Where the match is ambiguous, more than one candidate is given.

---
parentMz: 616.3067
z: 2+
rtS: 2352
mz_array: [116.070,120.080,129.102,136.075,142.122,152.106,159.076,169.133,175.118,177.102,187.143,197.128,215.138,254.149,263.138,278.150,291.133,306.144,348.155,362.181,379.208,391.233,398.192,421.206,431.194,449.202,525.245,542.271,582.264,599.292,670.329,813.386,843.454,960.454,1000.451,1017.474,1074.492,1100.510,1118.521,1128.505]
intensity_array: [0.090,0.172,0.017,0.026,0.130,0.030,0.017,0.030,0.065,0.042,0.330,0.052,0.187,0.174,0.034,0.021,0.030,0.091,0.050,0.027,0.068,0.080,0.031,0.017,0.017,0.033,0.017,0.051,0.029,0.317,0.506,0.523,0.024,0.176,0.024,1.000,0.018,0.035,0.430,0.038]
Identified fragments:
  120.080 immonium F
  136.075 immonium Y
  159.076 int TG
  175.118 y(1)
  187.143 a(2)
  197.128 b(2)-H2O
  215.138 b(2)
  254.149 b(3)-H2O
  263.138 int FE[Methyl]-CO
  291.133 int FE[Methyl]
  306.144 int TGF
  348.155 int GFE[Methyl]
  362.181 y(3)-NH3
  379.208 y(3)
  398.192 y(7)-H2O 2+
  449.202 int TGFE[Methyl]
  525.245 y(4)-NH3
  542.271 y(4)
  582.264 y(5)-NH3
  599.292 y(5)
  670.329 y(6)
  813.386 y(7)
  960.454 y(8)
  1000.451 y(9)-NH3
  1017.474 y(9)
  1100.510 y(10)-H2O
  1118.521 y(10)
Best candidate: ITGFE[Methyl]AGYGFR - probable
Chemical formula: C58H82N14O16
Monoisotopic mass: 1230.6033 Da
Mass error: -3.6 ppm
Explained intensity: 89%
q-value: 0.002
Protein match: SusC-like TonB-dependent receptor (Fjoh_0736, A5FLZ8)
Location: 679-689
Precursor neutral mass: 1230.599 Da

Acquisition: Sample from Flavobacterium johnsoniae UW101. Sample conditions: strain: UW101; extract: SDS-PAGE gel bands, trypsin digest. The enzyme used for digestion was trypsin. Measurements were performed with Orbitrap Fusion Lumos as the instrument.